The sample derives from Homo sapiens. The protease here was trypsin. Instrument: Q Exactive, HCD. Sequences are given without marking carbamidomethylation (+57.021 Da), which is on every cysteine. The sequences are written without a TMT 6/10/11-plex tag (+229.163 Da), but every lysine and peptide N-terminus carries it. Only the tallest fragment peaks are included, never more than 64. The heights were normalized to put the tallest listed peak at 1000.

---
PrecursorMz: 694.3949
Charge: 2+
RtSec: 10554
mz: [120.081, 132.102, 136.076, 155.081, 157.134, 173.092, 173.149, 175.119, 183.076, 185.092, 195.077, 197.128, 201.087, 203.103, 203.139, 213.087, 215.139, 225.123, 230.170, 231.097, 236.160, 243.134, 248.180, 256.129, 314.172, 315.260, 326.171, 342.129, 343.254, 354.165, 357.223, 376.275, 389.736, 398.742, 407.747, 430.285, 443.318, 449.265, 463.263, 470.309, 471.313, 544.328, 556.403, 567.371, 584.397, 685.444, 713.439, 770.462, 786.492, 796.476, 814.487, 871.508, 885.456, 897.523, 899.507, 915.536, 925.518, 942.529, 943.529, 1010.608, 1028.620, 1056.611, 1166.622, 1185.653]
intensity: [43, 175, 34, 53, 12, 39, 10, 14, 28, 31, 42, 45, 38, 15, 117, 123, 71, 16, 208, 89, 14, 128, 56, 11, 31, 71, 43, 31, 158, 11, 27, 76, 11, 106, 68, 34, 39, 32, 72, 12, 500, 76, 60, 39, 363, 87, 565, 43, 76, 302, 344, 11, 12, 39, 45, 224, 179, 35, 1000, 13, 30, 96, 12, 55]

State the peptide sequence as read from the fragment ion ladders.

Neutral mass 1386.775 Da (precursor m/z 694.3949, 2+).

The b-ion series, read from the N-terminus, with a start of 1.007 (one proton):
b1 343.254: +342.247 = L/I with the terminal +229.16
b2 471.313: +128.059 = Q
b3 584.397: +113.084 = L/I
b4 713.439: +129.042 = E
b5 814.487: +101.048 = T
b6 943.529: +129.042 = E
b7 1056.611: +113.082 = L/I
b8 1185.653: +129.042 = E
Spacing between the final b ion and MH+ minus water: 184.12 = a gap consistent with A + L/I

Result: LQLETELE[184.12 Da], incomplete where a mass is shown. Read L as L or I.

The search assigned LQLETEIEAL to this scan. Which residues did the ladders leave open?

Gap 184.12 -> AL (184.121)
The peptide's calculated mass is 1386.781 Da.

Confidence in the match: almost certain
What each peak is: 943.529 b6 | 713.439 b4 | 471.313 b2 | 584.397 b3 | 814.487 b5 | 796.476 b5-H2O | 915.536 a6 | 230.170 tag ion | 925.518 b6-H2O | 132.102 y1 | 343.254 b1 | 243.134 internal-LE | 213.087 internal-ET-H2O | 203.139 y2 | 1056.611 b7 | 231.097 internal-ET | 685.444 a4 | 786.492 a5 | 215.139 internal-LE-CO | 315.260 a1 | 556.403 a3 | 1185.653 b8 | 173.092 internal-EA-CO | 567.371 b3-NH3 | 443.318 a2 | 201.087 internal-EA | 314.172 y3-H2O | 1028.620 a7 | 183.076 internal-EA-H2O | 225.123 internal-LE-H2O | 203.103 internal-ET-CO